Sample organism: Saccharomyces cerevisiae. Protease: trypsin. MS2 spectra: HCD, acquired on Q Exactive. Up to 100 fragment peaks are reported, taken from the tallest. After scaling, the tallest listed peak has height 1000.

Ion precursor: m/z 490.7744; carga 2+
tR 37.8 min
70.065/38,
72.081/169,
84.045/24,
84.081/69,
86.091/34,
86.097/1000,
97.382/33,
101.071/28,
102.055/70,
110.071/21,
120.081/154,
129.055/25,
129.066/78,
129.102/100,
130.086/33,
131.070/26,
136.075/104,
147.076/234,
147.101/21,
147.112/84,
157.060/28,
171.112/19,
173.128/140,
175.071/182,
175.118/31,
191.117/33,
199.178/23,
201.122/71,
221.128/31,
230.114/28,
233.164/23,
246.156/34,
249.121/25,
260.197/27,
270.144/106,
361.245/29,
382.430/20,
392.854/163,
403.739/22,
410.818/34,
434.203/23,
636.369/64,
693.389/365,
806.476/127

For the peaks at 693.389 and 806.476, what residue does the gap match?
Observed 113.087, residue mass 113.084, matched to leucine or isoleucine (L/I).

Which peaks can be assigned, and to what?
{"y1 +K": 147.112, "y2 +L": 260.197, "y3 +T": 361.245, "y5 +FQ": 636.369, "y6 +G": 693.389, "y7 +L": 806.476, "y7 2+": 403.739, "b2 +SS": 175.071, "y1-H2O": 129.102, "y1-NH3": 130.086, "b2-H2O": 157.060, "b3-H2O": 270.144, "a2": 147.076, "internal-LG": 171.112, "internal-SL-CO": 173.128, "internal-SL": 201.122, "internal-QT": 230.114, "internal-GFQT": 434.203, "immonium Q-NH3": 84.045, "immonium K-NH3": 84.081, "immonium L/I": 86.097, "immonium Q": 101.071, "immonium F": 120.081}

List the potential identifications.
SSLGFQTLK
Reliability: 0.99